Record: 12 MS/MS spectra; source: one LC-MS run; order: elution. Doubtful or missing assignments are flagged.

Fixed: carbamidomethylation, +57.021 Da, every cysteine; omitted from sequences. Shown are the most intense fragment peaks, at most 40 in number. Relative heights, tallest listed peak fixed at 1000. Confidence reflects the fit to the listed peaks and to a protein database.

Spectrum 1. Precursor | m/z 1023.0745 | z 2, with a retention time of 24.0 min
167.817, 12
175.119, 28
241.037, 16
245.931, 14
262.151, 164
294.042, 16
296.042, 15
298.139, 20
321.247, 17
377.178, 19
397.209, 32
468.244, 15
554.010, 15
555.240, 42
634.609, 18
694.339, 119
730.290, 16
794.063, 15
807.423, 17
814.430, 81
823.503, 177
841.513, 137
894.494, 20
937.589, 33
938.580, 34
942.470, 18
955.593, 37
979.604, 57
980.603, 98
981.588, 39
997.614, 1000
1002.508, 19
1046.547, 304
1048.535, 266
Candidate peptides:
* TSLNEKDFLLLHNLIFK, 50%
* something else, 50%
Explained peaks:
980.60	y8-NH3
997.61	y8
1048.54	b9

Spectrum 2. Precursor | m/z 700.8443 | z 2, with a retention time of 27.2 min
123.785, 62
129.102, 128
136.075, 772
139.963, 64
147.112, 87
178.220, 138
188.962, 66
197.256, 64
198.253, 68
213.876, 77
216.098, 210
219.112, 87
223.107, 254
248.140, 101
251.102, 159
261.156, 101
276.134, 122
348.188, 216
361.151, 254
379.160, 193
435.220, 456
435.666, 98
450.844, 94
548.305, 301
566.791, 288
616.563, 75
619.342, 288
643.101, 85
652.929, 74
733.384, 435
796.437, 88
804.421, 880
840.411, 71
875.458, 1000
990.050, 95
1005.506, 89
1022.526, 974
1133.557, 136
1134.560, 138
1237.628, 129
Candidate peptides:
* YSQFAANALSSNK, 99%
Error: +0.6 ppm; From protein: T9SS type A sorting domain-containing protein (Fjoh_3777, A5FDD4)
Explained peaks:
129.10	y1-H2O
136.08	imm(Y)
147.11	y1
216.10	SQ internal
219.11	FA internal
223.11	a2
248.14	QF-CO internal
251.10	b2
261.16	y2
276.13	QF internal
348.19	y3
361.15	b3-H2O
379.16	b3
435.22	y4
548.31	y5
566.79	y11-H2O++
619.34	y6
733.38	y7
804.42	y8
875.46	y9
1005.51	y10-NH3
1022.53	y10
1133.56	y11-NH3
1134.56	y11-NH3 iso1
1237.63	y12

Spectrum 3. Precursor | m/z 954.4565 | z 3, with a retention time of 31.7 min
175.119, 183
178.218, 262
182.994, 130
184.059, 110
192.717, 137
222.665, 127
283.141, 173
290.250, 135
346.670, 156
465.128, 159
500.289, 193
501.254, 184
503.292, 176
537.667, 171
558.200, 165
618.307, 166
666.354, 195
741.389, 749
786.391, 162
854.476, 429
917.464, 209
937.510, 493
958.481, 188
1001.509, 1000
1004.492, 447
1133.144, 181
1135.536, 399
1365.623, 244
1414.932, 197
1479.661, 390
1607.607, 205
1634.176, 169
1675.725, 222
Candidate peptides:
* LRQLDDIM[Oxidation]PANVNTEMSNHYNITR, 90%
Error: -4.2 ppm; From protein: Alanine dehydrogenase (Fjoh_0022, A5FP13)
Explained peaks:
175.12	y1
283.14	PAN internal
501.25	b8++
503.29	y4
666.35	y5
741.39	b6
786.39	y6-NH3
854.48	b7
917.46	y7
937.51	b8-CH4SO
1001.51	b8
1004.49	y8
1135.54	y9
1365.62	y11
1479.66	y12
1675.73	y14-NH3

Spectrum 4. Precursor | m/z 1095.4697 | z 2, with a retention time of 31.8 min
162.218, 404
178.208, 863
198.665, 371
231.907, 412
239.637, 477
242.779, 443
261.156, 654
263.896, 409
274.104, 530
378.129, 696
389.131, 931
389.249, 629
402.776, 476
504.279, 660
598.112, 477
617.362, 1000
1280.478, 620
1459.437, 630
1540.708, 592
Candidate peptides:
* TGDDFDYDDNGNMILDKNK, 90%
Error: +1.3 ppm
Explained peaks:
261.16	y2
274.10	b3
378.13	DDF internal
389.13	b4
389.25	y3
504.28	y4
617.36	y5

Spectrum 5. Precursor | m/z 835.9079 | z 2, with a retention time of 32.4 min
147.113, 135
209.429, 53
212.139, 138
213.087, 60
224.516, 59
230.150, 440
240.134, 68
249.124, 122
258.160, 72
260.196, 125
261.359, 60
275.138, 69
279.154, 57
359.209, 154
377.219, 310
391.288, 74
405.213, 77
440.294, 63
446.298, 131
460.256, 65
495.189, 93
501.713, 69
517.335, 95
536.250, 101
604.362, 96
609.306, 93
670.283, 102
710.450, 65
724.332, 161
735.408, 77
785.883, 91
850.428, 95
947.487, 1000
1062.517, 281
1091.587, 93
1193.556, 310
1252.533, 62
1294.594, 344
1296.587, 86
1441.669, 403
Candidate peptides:
* TKFTMDPDMSASVIK, 99%
Error: -2.6 ppm; From protein: Valine--tRNA ligase (valS, A5FHM0)
Explained peaks:
147.11	y1
212.14	b2-H2O
213.09	DP internal
230.15	b2
249.12	FT internal
260.20	y2
359.21	b3-H2O
377.22	b3
446.30	y4
460.26	b4-H2O
495.19	FTMD internal
517.34	y5
604.36	y6
609.31	b5
724.33	b6
735.41	y7
850.43	y8
947.49	y9
1062.52	y10
1193.56	y11
1294.59	y12
1441.67	y13

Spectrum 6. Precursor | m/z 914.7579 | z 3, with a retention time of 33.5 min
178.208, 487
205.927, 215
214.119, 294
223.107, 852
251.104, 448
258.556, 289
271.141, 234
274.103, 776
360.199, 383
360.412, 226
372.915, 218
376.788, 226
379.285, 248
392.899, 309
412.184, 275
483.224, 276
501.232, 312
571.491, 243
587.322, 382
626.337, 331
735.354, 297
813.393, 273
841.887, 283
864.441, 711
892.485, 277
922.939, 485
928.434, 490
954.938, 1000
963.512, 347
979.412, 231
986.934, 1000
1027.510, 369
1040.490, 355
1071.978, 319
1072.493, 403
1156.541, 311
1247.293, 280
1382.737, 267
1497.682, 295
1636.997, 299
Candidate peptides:
* TDGLNVGLPEGQM[Oxidation]GNSEVGHM[Oxidation]NLGAGR, 90%
Error: +0.8 ppm; From protein: 2,3-bisphosphoglycerate-independent phosphoglycerate mutase (gpmI, A5FJ26)
Explained peaks:
271.14	NVG internal
274.10	b3
360.20	y4
412.18	PEGQ internal
483.22	b5-H2O
501.23	b5
587.32	y6
864.44	y9-CH4SO
928.43	y9
954.94	y19-CH4SO++
963.51	y10-CH4SO
986.93	y19++
1027.51	y10
1071.98	y21++
1156.54	y11
1497.68	y15-CH4SO

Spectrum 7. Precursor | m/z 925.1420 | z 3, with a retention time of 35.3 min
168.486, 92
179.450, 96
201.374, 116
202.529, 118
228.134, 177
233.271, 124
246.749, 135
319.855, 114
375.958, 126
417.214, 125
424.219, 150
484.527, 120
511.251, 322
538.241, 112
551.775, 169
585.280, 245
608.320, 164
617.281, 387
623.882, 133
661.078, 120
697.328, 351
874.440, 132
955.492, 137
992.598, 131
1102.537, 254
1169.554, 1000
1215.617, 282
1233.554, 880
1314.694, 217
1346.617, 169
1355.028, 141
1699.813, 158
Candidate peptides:
* EIGYEKPVGELVLLPDM[Oxidation]EQQGEKR, 90%
Error: +1.4 ppm; From protein: Peptidase family M4, thermolysin (Fjoh_0886, A5FLJ5)
Explained peaks:
551.78	b10++
585.28	y10-CH4SO++
608.32	b11++
617.28	y10++
874.44	y7
955.49	b9-H2O
1102.54	b10
1169.55	y10-CH4SO
1215.62	b11
1233.55	y10
1314.69	b12

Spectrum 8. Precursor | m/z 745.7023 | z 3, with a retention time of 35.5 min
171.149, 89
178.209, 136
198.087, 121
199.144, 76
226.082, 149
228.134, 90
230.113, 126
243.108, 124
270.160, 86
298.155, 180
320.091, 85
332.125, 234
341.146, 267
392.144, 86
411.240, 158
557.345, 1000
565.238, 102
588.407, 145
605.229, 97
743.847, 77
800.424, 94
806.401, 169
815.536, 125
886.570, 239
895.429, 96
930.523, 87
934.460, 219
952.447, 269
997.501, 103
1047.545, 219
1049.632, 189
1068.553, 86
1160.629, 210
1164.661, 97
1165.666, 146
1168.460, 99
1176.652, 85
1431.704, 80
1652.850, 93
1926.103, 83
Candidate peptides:
* QNPQDPDEFDYANITVLKK, 90%
Error: -0.2 ppm; From protein: VWFA domain-containing protein (Fjoh_2058, A5FI82)
Explained peaks:
226.08	b2-NH3
243.11	b2
341.15	PQD internal
392.14	DEF internal
565.24	b5-H2O
588.41	y5
815.54	y7
886.57	y8
1049.63	y9
1164.66	y10
1168.46	b10-H2O
1652.85	y14

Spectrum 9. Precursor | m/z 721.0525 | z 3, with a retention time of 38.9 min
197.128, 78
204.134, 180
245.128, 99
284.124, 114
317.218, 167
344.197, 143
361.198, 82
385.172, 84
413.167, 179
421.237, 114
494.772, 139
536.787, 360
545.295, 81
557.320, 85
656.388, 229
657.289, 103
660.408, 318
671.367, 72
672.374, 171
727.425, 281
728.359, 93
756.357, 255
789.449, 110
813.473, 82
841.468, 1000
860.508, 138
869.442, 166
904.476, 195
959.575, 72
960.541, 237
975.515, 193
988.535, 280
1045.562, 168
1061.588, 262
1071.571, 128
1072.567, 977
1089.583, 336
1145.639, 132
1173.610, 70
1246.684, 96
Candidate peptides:
* FGRPVVANFTPADEPFVIGK, 99%
Error: -0.5 ppm; From protein: Transketolase, central region (Fjoh_0049, A5FNX8)
Explained peaks:
197.13	PV internal
204.13	y2
245.13	PF internal
284.12	PAD internal
317.22	y3
344.20	PFV internal
361.20	b3
385.17	TPAD internal
413.17	PADE internal
421.24	b8++
494.77	b9++
536.79	y10++
545.30	b10++
557.32	b5
656.39	b6
657.29	PADEPF internal
660.41	y6
727.43	b7
789.45	y7
813.47	a8
841.47	b8
904.48	y8
960.54	a9
975.52	y9
988.54	b9
1061.59	a10
1071.57	b10-H2O
1072.57	y10
1089.58	b10
1173.61	y11

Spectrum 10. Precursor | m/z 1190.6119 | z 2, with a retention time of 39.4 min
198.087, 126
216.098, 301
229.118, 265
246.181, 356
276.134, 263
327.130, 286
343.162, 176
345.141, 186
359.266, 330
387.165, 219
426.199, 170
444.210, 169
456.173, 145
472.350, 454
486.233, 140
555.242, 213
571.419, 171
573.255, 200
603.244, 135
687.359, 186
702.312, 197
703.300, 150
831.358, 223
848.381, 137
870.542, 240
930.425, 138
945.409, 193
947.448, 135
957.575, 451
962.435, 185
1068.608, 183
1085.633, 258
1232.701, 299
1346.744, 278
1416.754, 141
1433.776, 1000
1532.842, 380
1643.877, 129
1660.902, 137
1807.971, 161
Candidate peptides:
* VENTEFQVSNFQSGNQVLIVK, 99%
Error: +0.9 ppm; From protein: T9SS sorting signal type C domain-containing protein (Fjoh_0803, A5FLT3)
Explained peaks:
198.09	NT-H2O internal
216.10	NT internal
229.12	b2
246.18	y2
276.13	FQ internal
327.13	ENT-H2O internal
343.16	b3
345.14	ENT internal
359.27	y3
387.17	QSGN internal
426.20	b4-H2O
444.21	b4
472.35	y4
555.24	b5-H2O
571.42	y5
573.26	b5
702.31	b6-H2O
703.30	b6-NH3
831.36	b7-NH3
848.38	b7
870.54	y8
930.43	b8-NH3
947.45	b8
957.58	y9
1068.61	y10-NH3
1085.63	y10
1232.70	y11
1346.74	y12
1416.75	y13-NH3
1433.78	y13
1532.84	y14
1643.88	y15-NH3
1660.90	y15
1807.97	y16

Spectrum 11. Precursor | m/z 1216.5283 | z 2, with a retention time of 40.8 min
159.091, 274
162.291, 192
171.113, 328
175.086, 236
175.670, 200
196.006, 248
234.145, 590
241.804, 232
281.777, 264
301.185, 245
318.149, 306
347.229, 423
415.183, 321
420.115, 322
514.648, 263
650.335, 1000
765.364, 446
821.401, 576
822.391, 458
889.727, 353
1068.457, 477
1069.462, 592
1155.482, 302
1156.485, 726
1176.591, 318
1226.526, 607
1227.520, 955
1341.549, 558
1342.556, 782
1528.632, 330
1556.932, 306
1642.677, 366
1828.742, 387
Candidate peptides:
* GLM[Oxidation]TWSVNWDASSCGNSSELSK, 90%
Error: +0.0 ppm; From protein: Chitinase ChiA (chiA, A5FB63)
Explained peaks:
159.09	imm(W)
171.11	b2
234.15	y2
318.15	b3
347.23	y3
650.34	y6
821.40	y8
1068.46	y10
1069.46	y10 iso1
1155.48	y11
1226.53	y12
1341.55	y13
1342.56	y13 iso1

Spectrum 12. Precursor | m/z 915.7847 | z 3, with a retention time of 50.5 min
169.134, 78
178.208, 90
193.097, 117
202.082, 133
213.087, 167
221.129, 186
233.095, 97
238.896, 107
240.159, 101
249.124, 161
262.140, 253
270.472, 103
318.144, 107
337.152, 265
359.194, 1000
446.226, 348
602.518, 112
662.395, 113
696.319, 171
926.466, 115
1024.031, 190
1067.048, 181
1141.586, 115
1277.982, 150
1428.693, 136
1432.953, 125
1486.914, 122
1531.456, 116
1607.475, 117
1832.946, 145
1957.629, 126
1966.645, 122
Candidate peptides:
* SGGYTFSTLTGVFTDRFVLSYSPDK, 90%
Error: -0.4 ppm; From protein: T9SS type A sorting domain-containing protein (Fjoh_3108, A5FF99)
Explained peaks:
202.08	b3
262.14	y2
359.19	y3
446.23	y4
696.32	y6
1067.05	y19++

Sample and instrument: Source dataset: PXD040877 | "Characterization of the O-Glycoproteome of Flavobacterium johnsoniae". Organism(s): Flavobacterium johnsoniae UW101. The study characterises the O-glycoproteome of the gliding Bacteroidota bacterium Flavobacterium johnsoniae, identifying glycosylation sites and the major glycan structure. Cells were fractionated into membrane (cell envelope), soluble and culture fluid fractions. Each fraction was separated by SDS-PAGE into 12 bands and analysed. Conditions of this sample: strain: UW101; extract: SDS-PAGE gel bands, trypsin digest. Digest: trypsin. Spectrometer: Orbitrap Fusion Lumos.